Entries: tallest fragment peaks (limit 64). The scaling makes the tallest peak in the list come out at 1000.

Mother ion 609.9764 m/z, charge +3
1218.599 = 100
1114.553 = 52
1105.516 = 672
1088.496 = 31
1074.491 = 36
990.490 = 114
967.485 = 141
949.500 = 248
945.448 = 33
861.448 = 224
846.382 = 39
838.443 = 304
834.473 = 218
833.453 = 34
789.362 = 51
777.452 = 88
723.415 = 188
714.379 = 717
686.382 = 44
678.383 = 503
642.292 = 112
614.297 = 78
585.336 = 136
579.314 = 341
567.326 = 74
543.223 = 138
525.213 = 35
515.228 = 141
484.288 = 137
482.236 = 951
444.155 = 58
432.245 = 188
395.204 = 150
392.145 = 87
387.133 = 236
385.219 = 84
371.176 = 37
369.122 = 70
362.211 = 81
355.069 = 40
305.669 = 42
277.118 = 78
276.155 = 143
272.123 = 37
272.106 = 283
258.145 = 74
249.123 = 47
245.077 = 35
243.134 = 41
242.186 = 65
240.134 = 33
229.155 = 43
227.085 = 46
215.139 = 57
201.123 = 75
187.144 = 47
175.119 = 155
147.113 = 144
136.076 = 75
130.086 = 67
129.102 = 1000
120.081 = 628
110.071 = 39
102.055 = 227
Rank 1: RVEVTEFEDIKSGYR - confident
Modified residues: none
Precursor mass error: -4.9 ppm
Intensity explained: 55%
Bond coverage: 11 of 14
Protein: Protein SET (SET, Q01105)
Residues: 122-136
Protein's organism: Homo sapiens
Measured neutral mass: 1826.907 Da
Ion assignments:
ion	m/z
imm(E)	102.06
b2-NH3^2	120.08
imm(Y)	136.08
y1	175.12
VT internal	201.12
IK internal	242.19
ED internal	245.08
EF-CO internal	249.12
EF internal	277.12
y5^2	305.67
y6^2	362.21
b3	385.22
FED internal	392.15
y3	395.20
y4	482.24
b4	484.29
b5-H2O	567.33
b5	585.34
a6	686.38
b6	714.38
y6	723.42
a7	833.45
y7	838.44
b7	861.45
y8	967.49
b8	990.49
b9-NH3	1088.50
b9	1105.52
y9	1114.55
b10	1218.60

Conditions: The sample under study is from Homo sapiens. Recorded for this sample: clinical group: histologically normal; time: adult; material: B cells; extract: basic reversed-phase peptide fractionation; method: basic reversed-phase fractionation, LTQ Orbitrap Velos; fraction: 32. Fragmentation by HCD.